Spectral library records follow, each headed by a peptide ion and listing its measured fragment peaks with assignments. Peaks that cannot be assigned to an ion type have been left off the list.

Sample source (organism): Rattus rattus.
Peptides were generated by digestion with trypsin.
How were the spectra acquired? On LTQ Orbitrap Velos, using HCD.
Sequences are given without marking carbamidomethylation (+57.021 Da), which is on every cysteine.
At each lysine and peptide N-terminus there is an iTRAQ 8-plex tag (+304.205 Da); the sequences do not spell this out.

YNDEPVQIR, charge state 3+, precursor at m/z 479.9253
#1 612.382 [100.0] <y5>
#2 136.076 [49.8] <Imm-Y>
#3 175.119 [35.4] <y1>
#4 515.329 [34.8] <y4>
#5 169.133 [33.9] <int PV-28>
#6 416.261 [33.4] <y3>
#7 325.187 [29.5] <int PVQ>
#8 468.273 [29.4] <b1>
#9 102.055 [27.7] <Imm-E>
#10 697.343 [26.7] <b3>
#11 197.128 [20.5] <int PV>
#12 158.092 [16.6] <y1-17>
#13 582.316 [16.4] <b2>
#14 440.278 [13.3] <a1>
#15 288.203 [11.9] <y2>
#16 399.234 [11.3] <y3-17>
#17 826.385 [10.9] <b4>
#18 228.134 [10.0] <int VQ>
#19 271.176 [9.7] <y2-17>
#20 305.210 [8.1] <whole tag>
#21 595.357 [7.9] <y5-17>
#22 101.071 [7.4] <Imm-Q>
#23 723.415 [6.3] <y6-18>
#24 230.077 [6.1] <int ND>
#25 245.077 [6.0] <int DE>
#26 306.695 [5.6] <y5^2>
#27 680.316 [5.4] <b3-17>
ID confidence: very strong